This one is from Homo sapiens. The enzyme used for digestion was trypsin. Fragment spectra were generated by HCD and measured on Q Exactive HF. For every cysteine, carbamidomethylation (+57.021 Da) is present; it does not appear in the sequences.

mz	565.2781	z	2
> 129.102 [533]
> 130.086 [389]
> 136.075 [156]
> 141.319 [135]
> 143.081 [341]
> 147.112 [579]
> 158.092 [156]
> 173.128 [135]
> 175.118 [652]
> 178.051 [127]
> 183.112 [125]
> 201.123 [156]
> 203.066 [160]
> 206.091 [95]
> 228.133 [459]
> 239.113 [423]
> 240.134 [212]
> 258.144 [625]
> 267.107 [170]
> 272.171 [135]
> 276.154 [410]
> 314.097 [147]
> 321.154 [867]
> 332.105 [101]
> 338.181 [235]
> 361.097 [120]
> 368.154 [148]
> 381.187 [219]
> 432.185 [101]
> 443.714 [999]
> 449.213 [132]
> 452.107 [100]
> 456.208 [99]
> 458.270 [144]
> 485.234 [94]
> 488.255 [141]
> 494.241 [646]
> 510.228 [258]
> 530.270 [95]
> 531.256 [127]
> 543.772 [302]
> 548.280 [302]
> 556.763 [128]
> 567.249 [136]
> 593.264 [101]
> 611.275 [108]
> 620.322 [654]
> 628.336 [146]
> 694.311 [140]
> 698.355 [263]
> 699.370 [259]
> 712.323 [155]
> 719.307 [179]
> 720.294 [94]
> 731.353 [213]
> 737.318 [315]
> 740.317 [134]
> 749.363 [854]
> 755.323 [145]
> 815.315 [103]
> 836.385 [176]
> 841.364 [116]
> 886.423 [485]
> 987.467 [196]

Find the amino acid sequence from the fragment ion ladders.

Charge 2+ and m/z 565.2781 put the neutral mass of the precursor at 1128.542 Da.

y-ion ladder, read starting at the C-terminus, from H2O plus a proton (19.018):
y1 147.112: +128.094 = K
y2 276.154: +129.042 = E
y(n) 620.322: +344.168 = a gap (residues unknown)
y(n) 749.363: +129.041 = E
y(n) 886.423: +137.060 = H
y(n) 987.467: +101.044 = T
From the end of the y ladder to the whole peptide (MH+): 142.08 = a mass that would fit A + A

b ladder, starting at 1.007 for a proton, read from the N-terminus:
b(n) 143.081: +142.074 = a mass that would fit A + A
b(n) 381.187: +238.106 = maybe H + T; order not shown
b(n) 510.228: +129.041 = E
b(n) 567.249: +57.021 = G
b(n) 755.323: +188.074 = maybe G + M, or S + T; order not shown
Gap from the last b ion to MH+ - H2O: 356.22 = a gap (residues unknown)

Across the two ladders, b 755.323 to the complement of y 276.154: 99.08 = V

The steps fix <gap 142.074>THEG<gap 188.074>VEK, where a mass stands for residues that they leave open.

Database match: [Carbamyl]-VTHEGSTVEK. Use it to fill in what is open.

142.074: [Carbamyl]-V, 142.074 by calculation
188.074: ST, 188.080 by calculation
The peptide's calculated mass is 1128.541 Da.

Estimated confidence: strong
Interpreted peaks:
* 129.10 = y1-H2O+
* 130.09 = y1-NH3+
* 143.08 = b1+
* 147.11 = y1+
* 173.13 = int TV-CO
* 183.11 = int TV-H2O
* 201.12 = int TV
* 239.11 = int TH
* 258.14 = y2-H2O+
* 267.11 = int HE
* 276.15 = y2+
* 368.15 = int THE
* 381.19 = b3+
* 443.71 = y8++
* 485.23 = y9-H2O++
* 494.24 = y9++
* 510.23 = b4+
* 556.76 = p-NH3++
* 567.25 = b5+
* 620.32 = y6+
* 731.35 = y7-H2O+
* 737.32 = b7-H2O+
* 749.36 = y7+
* 755.32 = b7+
* 836.39 = b8-H2O+
* 886.42 = y8+
* 987.47 = y9+